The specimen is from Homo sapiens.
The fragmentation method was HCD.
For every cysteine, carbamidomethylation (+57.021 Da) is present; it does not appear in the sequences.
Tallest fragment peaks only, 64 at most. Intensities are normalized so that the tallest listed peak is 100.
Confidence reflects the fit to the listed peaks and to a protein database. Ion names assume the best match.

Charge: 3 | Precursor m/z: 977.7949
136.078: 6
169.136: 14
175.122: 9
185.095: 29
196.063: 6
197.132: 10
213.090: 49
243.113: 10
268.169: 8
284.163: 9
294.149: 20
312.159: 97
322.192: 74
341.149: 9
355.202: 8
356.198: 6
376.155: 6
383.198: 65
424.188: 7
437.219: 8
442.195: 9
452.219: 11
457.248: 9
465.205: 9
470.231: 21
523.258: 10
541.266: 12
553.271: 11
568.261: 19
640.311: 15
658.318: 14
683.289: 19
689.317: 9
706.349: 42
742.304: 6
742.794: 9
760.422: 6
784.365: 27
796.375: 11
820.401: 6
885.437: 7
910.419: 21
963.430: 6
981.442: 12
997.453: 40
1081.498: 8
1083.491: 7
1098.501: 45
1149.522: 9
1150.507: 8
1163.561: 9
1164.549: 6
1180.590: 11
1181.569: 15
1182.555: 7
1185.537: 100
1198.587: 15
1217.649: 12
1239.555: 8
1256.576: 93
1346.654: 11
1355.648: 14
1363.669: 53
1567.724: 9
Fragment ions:
y1+ 175.12
y2+ 322.19
y3+ 437.22
y4+ 568.26
y5+ 683.29
y6+ 796.38
y7+ 910.42
y8+ 997.45
y9+ 1098.50
y10+ 1185.54
y11+ 1256.58
y12+ 1355.65
y14+ 1567.72
y14++ 784.37
y11-NH3+ 1239.56
int. PV-CO 169.14
int. DP-CO 185.10
int. PV 197.13
int. DP 213.09
int. PVA 268.17
int. DPV 312.16
int. PVAS 355.20
int. DPVA 383.20
imm. Y 136.08
First choice: DELVGIDYSLMKDPVASTSNLDMDFR
Chance of being right: 0.90
Other contenders: -
Modified residues: none
Precursor error: -1.7 ppm
Residues the ladder does not order: D1-K12, D13-P14